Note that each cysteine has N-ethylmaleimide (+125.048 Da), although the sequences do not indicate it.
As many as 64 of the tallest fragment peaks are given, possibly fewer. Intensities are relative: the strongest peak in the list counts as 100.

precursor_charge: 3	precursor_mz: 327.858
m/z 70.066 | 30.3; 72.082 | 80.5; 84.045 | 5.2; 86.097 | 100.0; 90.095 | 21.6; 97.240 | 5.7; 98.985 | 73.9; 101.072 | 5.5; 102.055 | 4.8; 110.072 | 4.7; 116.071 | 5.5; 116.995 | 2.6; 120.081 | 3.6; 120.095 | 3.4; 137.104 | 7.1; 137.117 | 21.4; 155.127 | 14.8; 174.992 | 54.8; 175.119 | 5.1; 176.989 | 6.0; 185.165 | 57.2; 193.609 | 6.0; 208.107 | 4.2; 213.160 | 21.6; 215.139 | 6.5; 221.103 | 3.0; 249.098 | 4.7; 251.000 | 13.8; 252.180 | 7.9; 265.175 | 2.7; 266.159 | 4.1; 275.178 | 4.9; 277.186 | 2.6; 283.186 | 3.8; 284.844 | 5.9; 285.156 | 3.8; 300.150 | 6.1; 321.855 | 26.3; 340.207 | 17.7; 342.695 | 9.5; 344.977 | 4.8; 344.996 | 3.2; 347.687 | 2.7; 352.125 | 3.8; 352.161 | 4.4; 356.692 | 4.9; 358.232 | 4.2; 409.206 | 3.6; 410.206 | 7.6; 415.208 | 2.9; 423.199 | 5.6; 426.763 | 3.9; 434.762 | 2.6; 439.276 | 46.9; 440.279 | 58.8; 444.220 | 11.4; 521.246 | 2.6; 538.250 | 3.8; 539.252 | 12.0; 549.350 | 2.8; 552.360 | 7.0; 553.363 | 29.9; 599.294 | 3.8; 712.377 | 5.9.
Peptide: EHR(+10)PSLPK(+8) [likely, 70%]
Ions assigned:
  70.066 imm. P
  84.045 imm. E-H2O
  86.097 imm. L/I
  102.055 a1
  110.072 imm. H
  137.117 y1-H2O
  155.127 y1
  208.107 b3-H2O++
  249.098 b2-H2O
  252.180 y2
  275.178 y5++
  284.844 y7+++
  300.150 b5-H2O++
  321.855 parent-H2O+++
  356.692 b6-H2O++
  358.232 y6++
  415.208 b3-H2O
  426.763 y7++
  549.350 y5
  599.294 b5-H2O
  712.377 b6-H2O

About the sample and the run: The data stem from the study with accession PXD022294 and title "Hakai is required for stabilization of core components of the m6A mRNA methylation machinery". Taxonomy: Drosophila melanogaster. Proteolysis: trypsin. The fragmentation method was HCD, and the measurements were made on Q Exactive Plus.